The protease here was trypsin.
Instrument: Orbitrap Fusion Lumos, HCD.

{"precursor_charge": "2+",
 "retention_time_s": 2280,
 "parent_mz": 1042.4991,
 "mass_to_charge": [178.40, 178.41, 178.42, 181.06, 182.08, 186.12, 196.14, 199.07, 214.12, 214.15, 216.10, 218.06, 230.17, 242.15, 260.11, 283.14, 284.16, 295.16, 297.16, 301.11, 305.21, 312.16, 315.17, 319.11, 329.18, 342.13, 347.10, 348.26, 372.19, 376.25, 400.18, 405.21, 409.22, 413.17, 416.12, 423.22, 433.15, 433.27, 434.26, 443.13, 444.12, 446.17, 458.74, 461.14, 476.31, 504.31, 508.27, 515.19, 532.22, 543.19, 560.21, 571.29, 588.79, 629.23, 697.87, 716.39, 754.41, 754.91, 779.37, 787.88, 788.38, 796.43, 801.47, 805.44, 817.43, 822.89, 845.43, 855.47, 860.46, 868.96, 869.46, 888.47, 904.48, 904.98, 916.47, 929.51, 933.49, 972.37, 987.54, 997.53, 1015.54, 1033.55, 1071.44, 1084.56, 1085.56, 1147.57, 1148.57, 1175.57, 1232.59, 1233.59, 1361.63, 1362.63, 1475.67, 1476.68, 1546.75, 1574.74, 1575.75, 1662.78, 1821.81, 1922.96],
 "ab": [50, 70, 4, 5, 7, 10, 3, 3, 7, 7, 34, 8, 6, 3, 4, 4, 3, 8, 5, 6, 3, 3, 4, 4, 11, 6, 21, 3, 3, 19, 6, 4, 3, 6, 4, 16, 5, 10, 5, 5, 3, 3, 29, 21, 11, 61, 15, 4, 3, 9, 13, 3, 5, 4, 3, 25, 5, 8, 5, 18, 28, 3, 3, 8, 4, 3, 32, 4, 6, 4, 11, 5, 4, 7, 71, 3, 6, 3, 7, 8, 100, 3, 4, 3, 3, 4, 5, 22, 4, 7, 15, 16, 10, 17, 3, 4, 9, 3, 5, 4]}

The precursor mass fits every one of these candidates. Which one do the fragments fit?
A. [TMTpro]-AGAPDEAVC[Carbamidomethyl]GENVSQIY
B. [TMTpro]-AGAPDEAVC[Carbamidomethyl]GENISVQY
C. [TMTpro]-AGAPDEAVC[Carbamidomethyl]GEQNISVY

[TMTpro]-AGAPDEAVC[Carbamidomethyl]GENVSQIY, choice A. Number of matched b and y ions: 15 for A, 12 for B and 11 for C.

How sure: 0.99
Peaks accounted for: 182.08 y1, 295.16 y2, 297.16 int(VSQ-H2O), 301.11 int(GEN), 305.21 whole tag, 315.17 int(VSQ), 329.18 int(SQI), 342.13 int(PDE), 347.10 int(C[Carbamidomethyl]GE), 348.26 a1, 376.25 b1, 400.18 int(GENV), 405.21 y3-H2O, 413.17 int(APDE), 423.22 y3, 433.27 b2, 446.17 int(VC[Carbamidomethyl]GE), 461.14 int(C[Carbamidomethyl]GEN), 476.31 a3, 504.31 b3, 716.39 b5, 817.43 a6, 845.43 b6, 888.47 a7, 916.47 b7, 987.54 a8, 997.53 b8-H2O, 1015.54 b8, 1147.57 a9, 1148.57 a9+i, 1175.57 b9, 1232.59 b10, 1361.63 b11, 1362.63 b11+i, 1475.67 b12, 1476.68 b12+i, 1546.75 a13, 1574.74 b13